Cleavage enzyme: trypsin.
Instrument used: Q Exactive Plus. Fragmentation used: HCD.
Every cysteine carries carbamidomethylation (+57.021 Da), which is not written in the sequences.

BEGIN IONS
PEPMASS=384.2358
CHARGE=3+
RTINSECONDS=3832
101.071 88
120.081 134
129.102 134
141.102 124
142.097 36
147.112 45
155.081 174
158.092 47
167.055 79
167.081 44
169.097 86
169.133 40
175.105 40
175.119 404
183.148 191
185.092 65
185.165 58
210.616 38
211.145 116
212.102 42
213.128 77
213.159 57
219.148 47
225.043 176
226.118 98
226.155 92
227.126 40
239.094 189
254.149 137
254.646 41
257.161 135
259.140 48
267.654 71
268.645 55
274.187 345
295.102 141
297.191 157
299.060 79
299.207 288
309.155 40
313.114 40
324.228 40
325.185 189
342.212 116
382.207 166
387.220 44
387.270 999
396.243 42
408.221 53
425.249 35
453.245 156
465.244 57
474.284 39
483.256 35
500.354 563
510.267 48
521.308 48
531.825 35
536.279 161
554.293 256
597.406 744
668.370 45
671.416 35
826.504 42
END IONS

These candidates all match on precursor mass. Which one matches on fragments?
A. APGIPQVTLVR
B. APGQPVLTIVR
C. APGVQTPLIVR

C
Matched b and y ions by option: 5 for A, 5 for B and 12 for C.

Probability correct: 99%
What each peak is:
101.071  Q immonium
141.102  a2
155.081  internal PG
158.092  y1-NH3
169.097  b2
175.119  y1
183.148  internal PL-CO
185.165  internal IV-CO
211.145  internal PL
213.159  internal IV
226.118  b3
254.149  internal PGV
257.161  y2-NH3
274.187  y2
297.191  a4
299.207  y5 2+
324.228  internal PLI
325.185  b4
382.207  internal PGVQ
387.270  y3
425.249  a5
453.245  b5
483.256  internal PGVQT
500.354  y4
536.279  b6-H2O
554.293  b6
597.406  y5
826.504  y7